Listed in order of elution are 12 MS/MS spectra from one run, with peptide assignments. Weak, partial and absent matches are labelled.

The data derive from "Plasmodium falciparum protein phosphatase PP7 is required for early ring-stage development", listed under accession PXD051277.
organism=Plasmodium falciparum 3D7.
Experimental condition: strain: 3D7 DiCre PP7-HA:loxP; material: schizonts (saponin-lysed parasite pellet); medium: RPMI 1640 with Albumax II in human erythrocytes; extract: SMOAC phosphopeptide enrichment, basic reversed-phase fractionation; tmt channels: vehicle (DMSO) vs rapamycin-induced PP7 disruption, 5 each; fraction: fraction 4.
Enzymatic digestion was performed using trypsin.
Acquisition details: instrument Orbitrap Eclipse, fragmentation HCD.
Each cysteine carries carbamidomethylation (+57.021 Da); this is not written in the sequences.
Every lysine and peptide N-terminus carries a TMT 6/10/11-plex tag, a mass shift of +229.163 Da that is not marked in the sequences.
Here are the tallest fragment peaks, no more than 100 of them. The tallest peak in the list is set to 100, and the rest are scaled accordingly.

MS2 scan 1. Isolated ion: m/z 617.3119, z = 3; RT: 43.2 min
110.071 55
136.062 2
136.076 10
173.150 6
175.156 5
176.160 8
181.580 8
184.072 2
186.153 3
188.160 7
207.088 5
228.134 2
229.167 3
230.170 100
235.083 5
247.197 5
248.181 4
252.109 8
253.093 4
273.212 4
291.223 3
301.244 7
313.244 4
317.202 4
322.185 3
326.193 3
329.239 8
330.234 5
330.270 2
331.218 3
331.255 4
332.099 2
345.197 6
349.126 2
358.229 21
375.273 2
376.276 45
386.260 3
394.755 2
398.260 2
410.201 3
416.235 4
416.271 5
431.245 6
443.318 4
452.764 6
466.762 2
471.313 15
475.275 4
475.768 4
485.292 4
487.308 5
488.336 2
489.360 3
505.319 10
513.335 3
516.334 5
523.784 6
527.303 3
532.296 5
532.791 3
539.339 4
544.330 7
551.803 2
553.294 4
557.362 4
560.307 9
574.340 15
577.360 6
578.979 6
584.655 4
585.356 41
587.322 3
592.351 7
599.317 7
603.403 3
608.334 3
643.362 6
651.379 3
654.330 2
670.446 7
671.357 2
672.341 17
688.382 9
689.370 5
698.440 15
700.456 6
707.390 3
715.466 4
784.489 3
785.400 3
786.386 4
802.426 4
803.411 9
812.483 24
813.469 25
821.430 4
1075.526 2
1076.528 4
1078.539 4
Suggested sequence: QLNINHNN[Deamidated]S[Phospho]EK (55%); alternatively QLNINHN[Deamidated]NS[Phospho]EK (15%); alternatively QLNIN[Deamidated]HNNS[Phospho]EK (15%)
Protein match: Guanylate cyclase alpha (GCalpha, Q8IHY1)
Fragment assignments for the first candidate: 110.071: immonium H; 230.170: whole tag; 330.234: a(1)+; 358.229: b(1)+; 376.276: y(1)+; 443.318: a(2)+; 466.762: b(6)-NH3++; 471.313: b(2)+; 475.275: b(6)++; 487.308: y(2)-H2O+; 505.319: y(2)+; 523.784: b(7)-NH3++; 532.296: b(7)++; 557.362: a(3)+; 574.340: y(3)-H3PO4+; 584.655: precursor-H3PO4+++; 585.356: b(3)+; 670.446: a(4)+; 689.370: y(4)-H3PO4+; 698.440: b(4)+; 784.489: a(5)+; 803.411: y(5)-H3PO4+; 812.483: b(5)+

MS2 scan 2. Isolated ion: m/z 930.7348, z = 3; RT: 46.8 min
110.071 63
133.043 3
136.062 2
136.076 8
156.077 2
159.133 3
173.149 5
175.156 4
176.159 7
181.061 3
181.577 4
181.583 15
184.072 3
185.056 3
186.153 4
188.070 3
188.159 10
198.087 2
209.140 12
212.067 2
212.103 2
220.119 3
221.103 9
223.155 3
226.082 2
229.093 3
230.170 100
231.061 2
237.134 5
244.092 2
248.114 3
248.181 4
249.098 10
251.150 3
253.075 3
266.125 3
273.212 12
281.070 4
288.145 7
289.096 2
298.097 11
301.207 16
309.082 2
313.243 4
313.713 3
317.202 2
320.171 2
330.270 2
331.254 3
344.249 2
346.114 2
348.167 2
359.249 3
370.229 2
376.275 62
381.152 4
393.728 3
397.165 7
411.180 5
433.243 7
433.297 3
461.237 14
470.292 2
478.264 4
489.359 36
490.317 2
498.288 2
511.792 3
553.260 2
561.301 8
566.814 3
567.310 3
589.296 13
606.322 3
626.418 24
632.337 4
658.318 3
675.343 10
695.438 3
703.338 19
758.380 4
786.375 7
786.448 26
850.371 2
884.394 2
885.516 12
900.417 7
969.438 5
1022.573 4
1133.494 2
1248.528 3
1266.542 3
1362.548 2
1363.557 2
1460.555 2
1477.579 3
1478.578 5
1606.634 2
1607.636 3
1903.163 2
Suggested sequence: ACQNM[Oxidation]NSY[Phospho]DDDQHVCHLK isolated at M+1 (55%); alternatively ACQNM[Oxidation]NS[Phospho]YDDDQHVCHLK isolated at M+1 (40%)
These differ only in where the modification sits.
Protein match: Phd finger protein, putative (PF3D7_0310200, O77336)
Fragment assignments for the first candidate: 110.071: immonium H; 133.043: immonium C(cam); 136.076: immonium Y; 209.140: int. HV-CO; 223.155: int. HL-CO; 230.170: whole tag; 231.061: int. DD; 237.134: int. HV; 244.092: int. DQ; 251.150: int. HL; 266.125: int. QH; 273.212: a(1)+; 289.096: int. CQ; 298.097: int. CH; 301.207: b(1)+; 313.713: y(3)++; 359.249: y(1)-NH3+; 376.275: y(1)+; 381.152: int. DQH; 393.728: y(4)++; 397.165: int. HVC; 411.180: int. CHL; 433.243: a(2)+; 461.237: b(2)+; 489.359: y(2)+; 511.792: y(6)++; 561.301: a(3)+; 567.310: y(7)-NH3++; 589.296: b(3)+; 626.418: y(3)+; 675.343: a(4)+; 703.338: b(4)+; 786.375: b(5)-CH4SO+; 786.448: y(4)+; 850.371: b(5)+; 885.516: y(5)+; 900.417: b(6)-CH4SO+; 1022.573: y(6)+

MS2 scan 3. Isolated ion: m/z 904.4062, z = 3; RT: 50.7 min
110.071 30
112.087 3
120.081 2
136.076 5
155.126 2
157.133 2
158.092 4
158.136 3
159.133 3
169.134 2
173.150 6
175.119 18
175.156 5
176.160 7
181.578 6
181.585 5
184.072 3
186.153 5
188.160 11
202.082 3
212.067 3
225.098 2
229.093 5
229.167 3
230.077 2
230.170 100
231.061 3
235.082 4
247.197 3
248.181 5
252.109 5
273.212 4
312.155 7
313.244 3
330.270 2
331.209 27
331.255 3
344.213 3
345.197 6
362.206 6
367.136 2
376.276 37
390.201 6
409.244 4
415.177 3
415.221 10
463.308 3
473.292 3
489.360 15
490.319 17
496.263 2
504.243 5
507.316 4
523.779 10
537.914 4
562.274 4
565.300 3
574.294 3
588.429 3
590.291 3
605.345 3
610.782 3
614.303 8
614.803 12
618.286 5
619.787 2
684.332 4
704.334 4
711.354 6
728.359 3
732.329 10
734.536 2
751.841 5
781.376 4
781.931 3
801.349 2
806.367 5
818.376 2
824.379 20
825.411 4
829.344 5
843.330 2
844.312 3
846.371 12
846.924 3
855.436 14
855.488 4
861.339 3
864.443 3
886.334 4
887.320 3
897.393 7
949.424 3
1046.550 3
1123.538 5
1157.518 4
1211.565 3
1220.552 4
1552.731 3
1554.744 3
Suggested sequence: CNNNNPVDIN[Deamidated]GS[Phospho]FSRHQDGVR isolated at M+1 (90%)
Protein match: Uncharacterized protein (PF3D7_0707500, Q8IC14)
Fragment assignments: 110.071: immonium H; 112.087: immonium R-NH3; 120.081: immonium F; 158.092: y(1)-NH3+; 175.119: y(1)+; 230.170: whole tag; 312.155: int. PVD; 331.209: y(3)+; 362.206: a(1)+; 390.201: b(1)+; 504.243: b(2)+; 574.294: y(5)+; 590.291: a(3)+; 614.303: y(11)-H3PO4++; 614.803: y(11)-H3PO4++ isotope; 618.286: b(3)+; 704.334: a(4)+; 711.354: y(6)+; 728.359: y(13)-H3PO4++; 732.329: b(4)+; 818.376: a(5)+; 829.344: b(5)-NH3+; 846.371: b(5)+; 1157.518: b(8)+

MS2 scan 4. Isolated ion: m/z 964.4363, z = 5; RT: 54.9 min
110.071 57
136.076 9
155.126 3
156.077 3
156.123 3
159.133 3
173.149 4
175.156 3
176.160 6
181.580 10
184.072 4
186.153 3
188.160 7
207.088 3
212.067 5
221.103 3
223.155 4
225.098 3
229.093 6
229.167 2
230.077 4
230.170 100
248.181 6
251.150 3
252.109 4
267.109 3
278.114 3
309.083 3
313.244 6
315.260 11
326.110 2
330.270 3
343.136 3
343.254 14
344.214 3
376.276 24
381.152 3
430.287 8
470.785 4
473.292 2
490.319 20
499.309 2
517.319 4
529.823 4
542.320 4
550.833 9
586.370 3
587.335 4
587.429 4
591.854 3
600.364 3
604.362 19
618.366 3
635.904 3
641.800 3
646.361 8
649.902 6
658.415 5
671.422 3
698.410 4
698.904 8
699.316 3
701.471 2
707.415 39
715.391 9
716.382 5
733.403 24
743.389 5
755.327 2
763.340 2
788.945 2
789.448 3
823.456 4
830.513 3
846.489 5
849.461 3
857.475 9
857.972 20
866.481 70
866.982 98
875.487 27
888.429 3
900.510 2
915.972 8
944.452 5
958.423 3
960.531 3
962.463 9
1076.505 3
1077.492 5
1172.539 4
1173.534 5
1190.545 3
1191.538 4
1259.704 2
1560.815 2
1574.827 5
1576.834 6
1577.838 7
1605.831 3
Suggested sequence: ISSESNDNNHS[Phospho]EYNAQKGDDN[Deamidated]EHIYNNNNNIENNK isolated at M+1 (15%); alternatively ISSESNDNNHS[Phospho]EYNAQKGDDNEHIYNN[Deamidated]NNNIENNK isolated at M+1 (15%); alternatively ISSESNDNNHS[Phospho]EYNAQKGDDNEHIYNNNN[Deamidated]NIENNK isolated at M+1 (10%); alternatively ISSESNDNNHS[Phospho]EYN[Deamidated]AQKGDDNEHIYNNNNNIENNK isolated at M+1 (10%); alternatively other (50%)
Fragment assignments for the first candidate: 110.071: immonium H; 136.076: immonium Y; 230.170: whole tag; 315.260: a(1)+; 343.136: int. NNN; 343.254: b(1)+; 376.276: y(1)+; 430.287: b(2)+; 473.292: y(2)-NH3+; 490.319: y(2)+; 499.309: b(3)-H2O+; 517.319: b(3)+; 587.335: y(3)-NH3+; 604.362: y(3)+; 618.366: a(4)+; 646.361: b(4)+; 715.391: y(4)-H2O+; 716.382: y(4)-NH3+; 763.340: b(12)-H3PO4++; 846.489: y(5)+; 944.452: b(7)-H2O+; 960.531: y(6)+; 962.463: b(7)+; 1076.505: b(8)+; 1172.539: b(9)-H2O+; 1173.534: b(9)-H2O+ isotope; 1190.545: b(9)+

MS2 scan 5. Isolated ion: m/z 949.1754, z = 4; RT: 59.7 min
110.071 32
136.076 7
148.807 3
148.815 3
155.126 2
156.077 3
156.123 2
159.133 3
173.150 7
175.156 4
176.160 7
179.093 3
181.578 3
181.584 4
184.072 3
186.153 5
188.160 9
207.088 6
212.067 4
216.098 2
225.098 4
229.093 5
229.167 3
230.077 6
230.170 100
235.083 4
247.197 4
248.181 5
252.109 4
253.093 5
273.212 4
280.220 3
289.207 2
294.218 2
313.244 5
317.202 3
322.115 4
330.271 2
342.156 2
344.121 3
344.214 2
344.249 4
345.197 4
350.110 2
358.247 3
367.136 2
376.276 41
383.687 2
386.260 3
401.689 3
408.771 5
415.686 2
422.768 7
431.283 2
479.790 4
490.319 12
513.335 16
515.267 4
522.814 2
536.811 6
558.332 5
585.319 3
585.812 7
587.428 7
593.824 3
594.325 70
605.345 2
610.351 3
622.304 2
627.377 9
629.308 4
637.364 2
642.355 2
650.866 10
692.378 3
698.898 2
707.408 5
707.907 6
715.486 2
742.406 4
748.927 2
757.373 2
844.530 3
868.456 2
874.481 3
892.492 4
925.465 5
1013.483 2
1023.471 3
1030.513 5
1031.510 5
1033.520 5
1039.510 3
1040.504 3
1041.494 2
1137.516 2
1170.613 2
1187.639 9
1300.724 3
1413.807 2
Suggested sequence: KQENNDILT[Phospho]TNNNDYSHDNS[Phospho]NDNHK isolated at M+2 (25%); alternatively KQENNDILT[Phospho]T[Phospho]NNN[Deamidated]DYSHDNSNDNHK isolated at M+1 (10%); alternatively KQENNDILT[Phospho]T[Phospho]NN[Deamidated]NDYSHDNSNDNHK isolated at M+1 (10%); alternatively KQENNDILT[Phospho]T[Phospho]N[Deamidated]NNDYSHDNSNDNHK isolated at M+1 (10%); alternatively other (45%)
Fragment assignments for the first candidate: 110.071: immonium H; 136.076: immonium Y; 207.088: int. SH-H2O; 216.098: int. TN; 225.098: int. SH; 229.093: int. NN; 230.077: int. ND; 230.170: whole tag; 252.109: int. NH; 253.093: int. HD; 294.218: b(1)++; 344.121: int. NND; 358.247: b(2)++; 367.136: int. HDN; 376.276: y(1)+; 422.768: b(3)++; 479.790: b(4)++; 513.335: y(2)+; 536.811: b(5)++; 585.319: b(6)-H2O++; 585.812: b(6)-NH3++; 587.428: b(1)+; 594.325: b(6)++; 610.351: y(3)-NH3+; 627.377: y(3)+; 642.355: b(7)-NH3++; 650.866: b(7)++; 698.898: b(8)-NH3++; 707.408: b(8)++; 707.907: b(8)++ isotope; 715.486: b(2)+; 742.406: y(4)+; 748.927: b(9)-H3PO4++; 844.530: b(3)+; 925.465: y(6)-H3PO4+; 1039.510: y(7)-H3PO4+; 1170.613: b(6)-NH3+; 1187.639: b(6)+; 1300.724: b(7)+; 1413.807: b(8)+

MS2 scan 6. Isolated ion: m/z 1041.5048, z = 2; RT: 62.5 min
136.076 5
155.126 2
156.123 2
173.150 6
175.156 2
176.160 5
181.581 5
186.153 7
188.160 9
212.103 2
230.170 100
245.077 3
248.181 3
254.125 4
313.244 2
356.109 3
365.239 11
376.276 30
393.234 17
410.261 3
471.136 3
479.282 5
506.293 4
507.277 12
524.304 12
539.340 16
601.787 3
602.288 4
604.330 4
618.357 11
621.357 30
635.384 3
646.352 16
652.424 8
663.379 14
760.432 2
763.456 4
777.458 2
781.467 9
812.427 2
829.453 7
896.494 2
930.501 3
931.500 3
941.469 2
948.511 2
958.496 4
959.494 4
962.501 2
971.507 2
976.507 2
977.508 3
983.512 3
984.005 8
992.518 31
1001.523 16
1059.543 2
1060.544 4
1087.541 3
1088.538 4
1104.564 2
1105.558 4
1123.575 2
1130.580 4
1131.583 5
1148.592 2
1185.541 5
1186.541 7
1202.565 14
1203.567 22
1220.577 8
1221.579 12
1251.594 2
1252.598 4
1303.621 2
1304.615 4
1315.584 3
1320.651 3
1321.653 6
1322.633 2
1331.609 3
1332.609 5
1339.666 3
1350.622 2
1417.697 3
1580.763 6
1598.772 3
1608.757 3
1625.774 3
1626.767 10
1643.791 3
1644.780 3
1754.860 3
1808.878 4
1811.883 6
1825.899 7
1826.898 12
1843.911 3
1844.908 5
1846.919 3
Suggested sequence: YNRPS[Phospho]EEDELYK isolated at M+1 (90%)
Protein match: Pre-mRNA-splicing factor 38B, putative (PF3D7_1407300, Q8IM21)
Fragment assignments: 136.076: immonium Y; 230.170: whole tag; 365.239: a(1)+; 376.276: y(1)+; 393.234: b(1)+; 479.282: a(2)+; 507.277: b(2)+; 539.340: y(2)+; 601.787: b(8)-H3PO4++; 602.288: b(8)-H3PO4++ isotope; 635.384: a(3)+; 646.352: b(3)-NH3+; 652.424: y(3)+; 663.379: b(3)+; 760.432: b(4)+; 763.456: y(4)-H2O+; 781.467: y(4)+; 829.453: b(5)-H3PO4+; 896.494: y(5)+; 958.496: b(6)-H3PO4+; 959.494: b(6)-H3PO4+ isotope; 1087.541: b(7)-H3PO4+; 1088.538: b(7)-H3PO4+ isotope; 1202.565: b(8)-H3PO4+; 1203.567: b(8)-H3PO4+ isotope; 1320.651: y(9)-H3PO4+; 1321.653: y(9)-H3PO4+ isotope; 1331.609: b(9)-H3PO4+; 1332.609: b(9)-H3PO4+ isotope

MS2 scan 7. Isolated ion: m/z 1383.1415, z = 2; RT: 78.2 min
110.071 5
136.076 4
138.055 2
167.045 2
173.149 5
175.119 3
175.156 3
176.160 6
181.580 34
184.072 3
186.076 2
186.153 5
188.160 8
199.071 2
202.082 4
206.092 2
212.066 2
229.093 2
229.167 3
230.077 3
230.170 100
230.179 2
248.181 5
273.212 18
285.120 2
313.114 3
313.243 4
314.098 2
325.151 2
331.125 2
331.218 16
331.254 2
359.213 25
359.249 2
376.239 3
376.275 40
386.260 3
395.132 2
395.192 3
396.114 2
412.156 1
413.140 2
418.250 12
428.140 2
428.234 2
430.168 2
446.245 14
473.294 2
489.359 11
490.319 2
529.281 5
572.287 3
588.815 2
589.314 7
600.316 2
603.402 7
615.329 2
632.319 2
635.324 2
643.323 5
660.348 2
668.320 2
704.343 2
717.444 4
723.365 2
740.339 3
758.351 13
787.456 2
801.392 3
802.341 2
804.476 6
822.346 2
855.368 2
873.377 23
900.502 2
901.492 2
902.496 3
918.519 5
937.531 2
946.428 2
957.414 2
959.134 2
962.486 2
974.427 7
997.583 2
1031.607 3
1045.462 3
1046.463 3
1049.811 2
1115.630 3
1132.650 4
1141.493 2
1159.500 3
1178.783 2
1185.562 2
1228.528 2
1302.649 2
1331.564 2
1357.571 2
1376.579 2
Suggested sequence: ESM[Oxidation]NDDTANS[Phospho]EITLNSNNIK isolated at M+1 (50%); alternatively ESM[Oxidation]NDDT[Phospho]ANSEITLNSNNIK isolated at M+1 (45%)
These differ only in where the modification sits.
Protein match: START domain-containing protein (PF3D7_0911100, Q8I341)
Fragment assignments for the first candidate: 230.170: whole tag; 331.218: a(1)+; 359.213: b(1)+; 359.249: y(1)-NH3+; 376.275: y(1)+; 418.250: a(2)+; 428.234: b(2)-H2O+; 430.168: int. NSNN; 446.245: b(2)+; 489.359: y(2)+; 529.281: b(3)-CH4SO+; 603.402: y(3)+; 643.323: b(4)-CH4SO+; 717.444: y(4)+; 758.351: b(5)-CH4SO+; 787.456: y(5)-NH3+; 804.476: y(5)+; 822.346: b(5)+; 873.377: b(6)-CH4SO+; 900.502: y(6)-H2O+; 901.492: y(6)-NH3+; 902.496: y(6)-NH3+ isotope; 918.519: y(6)+; 974.427: b(7)-CH4SO+; 1031.607: y(7)+; 1045.462: b(8)-CH4SO+; 1046.463: b(8)-CH4SO+ isotope; 1115.630: y(8)-NH3+; 1132.650: y(8)+; 1159.500: b(9)-CH4SO+

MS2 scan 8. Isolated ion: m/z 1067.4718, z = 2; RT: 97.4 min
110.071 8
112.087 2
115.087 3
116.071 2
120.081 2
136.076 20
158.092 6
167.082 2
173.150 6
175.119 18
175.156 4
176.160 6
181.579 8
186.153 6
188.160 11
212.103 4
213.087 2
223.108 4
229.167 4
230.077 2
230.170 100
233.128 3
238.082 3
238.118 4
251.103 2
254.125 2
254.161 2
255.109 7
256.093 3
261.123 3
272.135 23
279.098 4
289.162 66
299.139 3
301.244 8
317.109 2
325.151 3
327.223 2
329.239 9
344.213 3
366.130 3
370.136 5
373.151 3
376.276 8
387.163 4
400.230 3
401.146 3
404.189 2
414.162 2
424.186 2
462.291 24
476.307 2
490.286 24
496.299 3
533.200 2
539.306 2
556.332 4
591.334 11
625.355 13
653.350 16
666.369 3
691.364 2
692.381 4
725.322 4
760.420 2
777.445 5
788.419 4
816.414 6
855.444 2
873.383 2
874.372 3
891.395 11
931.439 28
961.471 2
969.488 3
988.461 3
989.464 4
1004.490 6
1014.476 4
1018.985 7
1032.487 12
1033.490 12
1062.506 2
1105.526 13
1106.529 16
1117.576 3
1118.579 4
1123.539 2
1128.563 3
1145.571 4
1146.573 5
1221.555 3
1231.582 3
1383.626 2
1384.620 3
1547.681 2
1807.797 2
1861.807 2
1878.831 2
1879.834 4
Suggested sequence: PYYYDTLPS[Phospho]ASYDNR (95%)
Protein match: Uncharacterized protein (PF3D7_1449600, Q8IKX9)
Fragment assignments: 112.087: immonium R-NH3; 136.076: immonium Y; 158.092: y(1)-NH3+; 175.119: y(1)+; 223.108: int. SY-CO; 230.077: int. DN; 230.170: whole tag; 251.103: int. SY; 272.135: y(2)-NH3+; 279.098: int. YD; 289.162: y(2)+; 327.223: b(1)+; 366.130: int. SYD; 387.163: y(3)-NH3+; 404.189: y(3)+; 462.291: a(2)+; 490.286: b(2)+; 625.355: a(3)+; 653.350: b(3)+; 725.322: y(6)+; 788.419: a(4)+; 816.414: b(4)+; 891.395: y(8)-H3PO4+; 931.439: b(5)+; 1004.490: a(6)+; 1014.476: b(6)-H2O+; 1032.487: b(6)+; 1033.490: b(6)+ isotope; 1105.526: y(10)-H3PO4+; 1106.529: y(10)-H3PO4+ isotope; 1117.576: a(7)+; 1118.579: a(7)+ isotope; 1145.571: b(7)+; 1383.626: y(12)-H3PO4+; 1384.620: y(12)-H3PO4+ isotope

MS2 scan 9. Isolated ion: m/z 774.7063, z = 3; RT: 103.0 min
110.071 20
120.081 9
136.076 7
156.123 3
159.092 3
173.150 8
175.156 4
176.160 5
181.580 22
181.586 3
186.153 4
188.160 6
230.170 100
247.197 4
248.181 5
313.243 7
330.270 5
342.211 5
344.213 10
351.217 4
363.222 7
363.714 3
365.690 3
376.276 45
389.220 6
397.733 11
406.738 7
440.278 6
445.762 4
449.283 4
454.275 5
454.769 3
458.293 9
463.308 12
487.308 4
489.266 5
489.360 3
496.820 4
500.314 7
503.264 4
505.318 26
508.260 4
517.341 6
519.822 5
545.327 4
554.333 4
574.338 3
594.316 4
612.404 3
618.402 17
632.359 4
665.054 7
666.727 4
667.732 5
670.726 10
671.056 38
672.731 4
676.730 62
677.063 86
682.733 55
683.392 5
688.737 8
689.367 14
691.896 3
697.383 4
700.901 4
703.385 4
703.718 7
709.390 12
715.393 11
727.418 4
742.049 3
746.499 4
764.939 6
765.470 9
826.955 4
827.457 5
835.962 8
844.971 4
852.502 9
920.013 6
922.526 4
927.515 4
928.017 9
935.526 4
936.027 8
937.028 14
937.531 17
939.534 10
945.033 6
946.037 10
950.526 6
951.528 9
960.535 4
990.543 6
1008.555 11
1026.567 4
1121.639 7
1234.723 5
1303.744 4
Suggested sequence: NRS[Phospho]RS[Phospho]ILS[Phospho]SSFLEK (85%); alternatively NRS[Phospho]RS[Phospho]ILSS[Phospho]SFLEK (10%)
These differ only in where the modification sits.
Protein match: Uncharacterized protein (PF3D7_1241200, Q8I517)
Fragment assignments for the first candidate: 120.081: immonium F; 230.170: whole tag; 344.213: b(1)+; 363.222: b(4)-H3PO4++; 376.276: y(1)+; 487.308: y(2)-H2O+; 500.314: b(2)+; 503.264: b(6)-H3PO4++; 505.318: y(2)+; 618.402: y(3)+; 742.049: precursor-H3PO4+++; 765.470: y(4)+; 852.502: y(5)+; 939.534: y(6)+; 1008.555: y(7)-H3PO4+; 1121.639: y(8)-H3PO4+; 1234.723: y(9)-H3PO4+

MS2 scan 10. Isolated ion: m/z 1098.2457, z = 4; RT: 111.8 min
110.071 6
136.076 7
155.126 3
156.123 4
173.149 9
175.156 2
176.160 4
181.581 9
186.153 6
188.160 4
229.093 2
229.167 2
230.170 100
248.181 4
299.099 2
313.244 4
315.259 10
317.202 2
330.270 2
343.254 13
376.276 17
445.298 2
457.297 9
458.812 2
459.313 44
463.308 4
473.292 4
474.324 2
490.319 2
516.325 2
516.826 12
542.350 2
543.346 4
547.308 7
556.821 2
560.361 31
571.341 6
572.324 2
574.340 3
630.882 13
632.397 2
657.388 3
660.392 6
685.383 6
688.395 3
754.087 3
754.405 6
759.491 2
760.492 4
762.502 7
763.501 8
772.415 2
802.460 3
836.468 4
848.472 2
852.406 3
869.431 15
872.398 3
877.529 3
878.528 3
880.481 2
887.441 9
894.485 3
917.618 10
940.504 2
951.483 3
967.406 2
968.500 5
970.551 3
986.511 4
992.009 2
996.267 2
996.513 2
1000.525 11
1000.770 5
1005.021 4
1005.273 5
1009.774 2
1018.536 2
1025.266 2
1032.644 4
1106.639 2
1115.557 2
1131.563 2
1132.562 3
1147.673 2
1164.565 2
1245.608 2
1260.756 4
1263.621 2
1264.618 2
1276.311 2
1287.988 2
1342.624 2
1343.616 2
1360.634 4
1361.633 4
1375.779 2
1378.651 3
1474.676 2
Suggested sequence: INNNS[Phospho]DVYNDNS[Phospho]IT[Phospho]KDDS[Phospho]NIDLDDKPSK (70%); alternatively other (30%)
Fragment assignments: 136.076: immonium Y; 229.093: int. NN; 230.170: whole tag; 315.259: a(1)+; 343.254: b(1)+; 376.276: y(1)+; 445.298: y(2)-H2O+; 457.297: b(2)+; 459.313: y(4)++; 463.308: y(2)+; 473.292: int. KD; 516.826: y(5)++; 542.350: y(3)-H2O+; 543.346: a(3)+; 560.361: y(3)+; 571.341: b(3)+; 574.340: y(6)++; 630.882: y(7)++; 657.388: a(4)+; 685.383: b(4)+; 688.395: y(8)++; 754.405: b(5)-H3PO4+; 836.468: y(11)-H3PO4++; 869.431: b(6)-H3PO4+; 917.618: y(4)+; 967.406: b(6)+; 968.500: b(7)-H3PO4+; 1032.644: y(5)+; 1131.563: b(8)-H3PO4+; 1132.562: b(8)-H3PO4+ isotope; 1147.673: y(6)+; 1245.608: b(9)-H3PO4+; 1260.756: y(7)+; 1360.634: b(10)-H3PO4+; 1361.633: b(10)-H3PO4+ isotope; 1375.779: y(8)+; 1474.676: b(11)-H3PO4+

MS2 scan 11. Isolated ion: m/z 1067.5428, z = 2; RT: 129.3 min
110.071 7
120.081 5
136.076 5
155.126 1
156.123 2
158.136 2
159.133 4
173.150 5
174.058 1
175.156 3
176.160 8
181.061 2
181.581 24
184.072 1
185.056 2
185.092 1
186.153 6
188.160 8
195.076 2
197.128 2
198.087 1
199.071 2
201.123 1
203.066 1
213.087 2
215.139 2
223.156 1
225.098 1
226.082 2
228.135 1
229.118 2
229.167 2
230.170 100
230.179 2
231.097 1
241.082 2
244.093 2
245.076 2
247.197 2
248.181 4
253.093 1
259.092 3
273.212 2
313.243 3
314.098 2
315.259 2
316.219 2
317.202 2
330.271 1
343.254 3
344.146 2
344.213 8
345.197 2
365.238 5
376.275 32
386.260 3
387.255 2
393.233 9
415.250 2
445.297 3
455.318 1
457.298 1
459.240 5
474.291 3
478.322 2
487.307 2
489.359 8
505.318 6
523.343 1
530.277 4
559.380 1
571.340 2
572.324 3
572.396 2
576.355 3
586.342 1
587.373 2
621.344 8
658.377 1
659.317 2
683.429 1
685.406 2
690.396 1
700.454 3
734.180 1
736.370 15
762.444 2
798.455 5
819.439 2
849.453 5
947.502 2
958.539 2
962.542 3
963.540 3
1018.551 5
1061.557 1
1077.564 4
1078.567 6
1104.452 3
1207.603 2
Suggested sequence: YLDDLIDEEQT[Phospho]IK isolated at M+1 (99%)
Protein match: Rhoptry-associated membrane antigen (PF3D7_0707300, C0H4M0)
Fragment assignments: 136.076: immonium Y; 230.170: whole tag; 344.146: int. LDD; 365.238: a(1)+; 376.275: y(1)+; 393.233: b(1)+; 478.322: a(2)+; 489.359: y(2)+; 572.396: y(3)-H3PO4+; 621.344: b(3)+; 700.454: y(4)-H3PO4+; 736.370: b(4)+; 849.453: b(5)+; 958.539: y(6)-H3PO4+; 962.542: b(6)+; 963.540: b(6)+ isotope; 1077.564: b(7)+; 1078.567: b(7)+ isotope

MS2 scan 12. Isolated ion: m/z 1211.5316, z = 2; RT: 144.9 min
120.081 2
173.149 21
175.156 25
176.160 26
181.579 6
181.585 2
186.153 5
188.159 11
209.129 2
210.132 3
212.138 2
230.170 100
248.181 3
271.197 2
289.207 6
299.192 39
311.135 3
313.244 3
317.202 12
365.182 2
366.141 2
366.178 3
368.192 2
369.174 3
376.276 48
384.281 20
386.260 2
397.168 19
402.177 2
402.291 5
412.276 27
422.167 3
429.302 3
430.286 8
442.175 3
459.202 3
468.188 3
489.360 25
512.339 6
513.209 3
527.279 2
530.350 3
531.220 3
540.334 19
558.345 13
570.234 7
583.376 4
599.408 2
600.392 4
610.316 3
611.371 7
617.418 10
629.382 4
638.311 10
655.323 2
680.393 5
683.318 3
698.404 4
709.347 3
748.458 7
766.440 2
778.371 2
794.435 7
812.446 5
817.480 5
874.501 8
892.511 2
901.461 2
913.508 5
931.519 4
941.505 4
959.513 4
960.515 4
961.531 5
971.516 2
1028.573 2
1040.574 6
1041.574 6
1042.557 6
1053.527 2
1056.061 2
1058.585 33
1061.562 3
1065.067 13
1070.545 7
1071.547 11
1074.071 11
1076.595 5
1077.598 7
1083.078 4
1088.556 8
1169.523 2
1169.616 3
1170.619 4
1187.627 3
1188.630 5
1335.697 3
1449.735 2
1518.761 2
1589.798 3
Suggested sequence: S[Phospho]IQASNFEPS[Phospho]GS[Phospho]MQLK (40%); alternatively S[Phospho]IQAS[Phospho]NFEPSGS[Phospho]MQLK (40%); alternatively S[Phospho]IQAS[Phospho]NFEPS[Phospho]GSMQLK (10%)
These differ only in where the modification sits.
Protein match: Inner membrane complex protein 1c, putative (PF3D7_1003600, Q8IK01)
Fragment assignments for the first candidate: 120.081: immonium F; 230.170: whole tag; 369.174: a(1)+; 376.276: y(1)+; 397.168: b(1)+; 412.276: b(2)-H3PO4+; 489.360: y(2)+; 540.334: b(3)-H3PO4+; 599.408: y(3)-H2O+; 600.392: y(3)-NH3+; 610.316: a(3)+; 611.371: b(4)-H3PO4+; 617.418: y(3)+; 638.311: b(3)+; 698.404: b(5)-H3PO4+; 709.347: b(4)+; 748.458: y(4)+; 778.371: b(5)-H2O+; 812.446: b(6)-H3PO4+; 817.480: y(5)-H3PO4+; 874.501: y(6)-H3PO4+; 959.513: b(7)-H3PO4+; 1088.556: b(8)-H3PO4+